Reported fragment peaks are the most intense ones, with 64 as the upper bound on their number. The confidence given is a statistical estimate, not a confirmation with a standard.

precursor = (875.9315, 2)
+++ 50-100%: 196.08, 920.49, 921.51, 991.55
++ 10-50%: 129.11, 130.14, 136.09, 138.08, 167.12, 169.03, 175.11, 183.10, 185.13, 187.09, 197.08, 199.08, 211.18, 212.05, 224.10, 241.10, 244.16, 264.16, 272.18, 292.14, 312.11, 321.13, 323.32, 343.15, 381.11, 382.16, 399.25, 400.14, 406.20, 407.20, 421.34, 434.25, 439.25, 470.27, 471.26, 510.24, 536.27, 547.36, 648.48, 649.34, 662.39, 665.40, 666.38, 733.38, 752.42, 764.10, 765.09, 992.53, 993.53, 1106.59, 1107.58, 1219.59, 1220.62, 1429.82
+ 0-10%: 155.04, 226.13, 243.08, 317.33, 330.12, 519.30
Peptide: GS[Phospho]PPLLDAPASPPQAPR - 0.99
PTMs: phosphorylation on S2
Theoretical neutral mass: 1749.8451 Da
Mass error: +1.9 ppm
Neutral mass: 1749.848 Da
Annotated peaks: 175.11 -> y1, 224.10 -> b3-H3PO4, 272.18 -> y2, 321.13 -> b4-H3PO4, 343.15 -> y3, 434.25 -> b5-H3PO4, 471.26 -> y4, 547.36 -> b6-H3PO4, 662.39 -> b7-H3PO4, 665.40 -> y6, 666.38 -> y6 isotope, 733.38 -> b8-H3PO4, 752.42 -> y7, 764.10 -> y15 2+, 920.49 -> y9, 921.51 -> y9 isotope, 991.55 -> y10, 992.53 -> y10 isotope, 1106.59 -> y11, 1107.58 -> y11 isotope, 1219.59 -> y12, 1220.62 -> y12 isotope, 1429.82 -> y14

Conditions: Derived from Mus musculus. Instrument | Orbitrap Fusion Lumos. Low-resolution MS/MS; allow 0.5 m/z on fragment masses.